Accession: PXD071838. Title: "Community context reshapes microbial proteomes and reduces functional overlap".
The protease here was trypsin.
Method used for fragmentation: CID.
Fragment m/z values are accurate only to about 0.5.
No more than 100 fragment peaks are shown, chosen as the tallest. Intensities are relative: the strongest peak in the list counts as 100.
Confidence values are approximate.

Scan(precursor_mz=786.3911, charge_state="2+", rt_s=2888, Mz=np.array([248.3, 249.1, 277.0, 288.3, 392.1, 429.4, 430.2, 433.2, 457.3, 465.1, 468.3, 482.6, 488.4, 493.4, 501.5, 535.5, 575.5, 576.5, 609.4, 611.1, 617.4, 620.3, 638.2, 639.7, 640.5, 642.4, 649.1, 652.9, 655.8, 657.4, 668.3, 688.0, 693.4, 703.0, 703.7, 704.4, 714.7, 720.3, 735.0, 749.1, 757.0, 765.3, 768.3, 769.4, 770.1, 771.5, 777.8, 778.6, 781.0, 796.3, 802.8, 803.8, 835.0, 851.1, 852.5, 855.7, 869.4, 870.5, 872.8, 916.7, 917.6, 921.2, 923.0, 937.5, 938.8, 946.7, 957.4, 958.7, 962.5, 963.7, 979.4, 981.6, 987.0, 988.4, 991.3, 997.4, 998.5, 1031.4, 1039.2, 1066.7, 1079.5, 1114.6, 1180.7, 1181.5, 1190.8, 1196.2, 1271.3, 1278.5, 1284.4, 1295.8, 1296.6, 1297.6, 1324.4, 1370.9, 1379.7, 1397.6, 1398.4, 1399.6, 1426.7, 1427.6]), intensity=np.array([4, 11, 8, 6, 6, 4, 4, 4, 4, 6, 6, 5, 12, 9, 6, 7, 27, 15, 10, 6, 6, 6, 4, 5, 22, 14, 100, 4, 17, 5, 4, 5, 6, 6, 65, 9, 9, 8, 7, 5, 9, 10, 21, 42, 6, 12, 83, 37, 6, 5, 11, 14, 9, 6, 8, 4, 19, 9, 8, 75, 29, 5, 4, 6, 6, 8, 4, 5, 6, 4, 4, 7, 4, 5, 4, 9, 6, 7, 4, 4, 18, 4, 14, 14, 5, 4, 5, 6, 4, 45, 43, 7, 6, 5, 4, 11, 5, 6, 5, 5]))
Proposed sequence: YIDTYNVQSEALR
Confidence: 0.99
Close rivals: none found
Elemental formula: C69H106N18O24; Precursor error: +3.1 ppm; Intensity explained: 43%; Bonds covered: 10 of 12; Protein: DNA helicase-2 / ATP-dependent DNA helicase PcrA (SAMN02745229_01628, A0A1M5YNK4); Neutral mass: 1570.768 Da; Order taken from the database: Y1-I2, E10-A11
Identified fragments:
777.8: p-H2O²⁺
916.7: y8
703.7: y6
1295.8: y11
1296.6: y11 M+1
917.6: y8 M+1
575.5: y5
869.4: b7
1079.5: y9
1180.7: y10
488.4: y4
802.8: y7
1397.6: b12
249.1: a2
870.5: b7 M+1
997.4: b8
493.4: b4
852.5: b7-NH3
998.5: b8 M+1
288.3: y2
1379.7: b12-H2O
1066.7: b9-H2O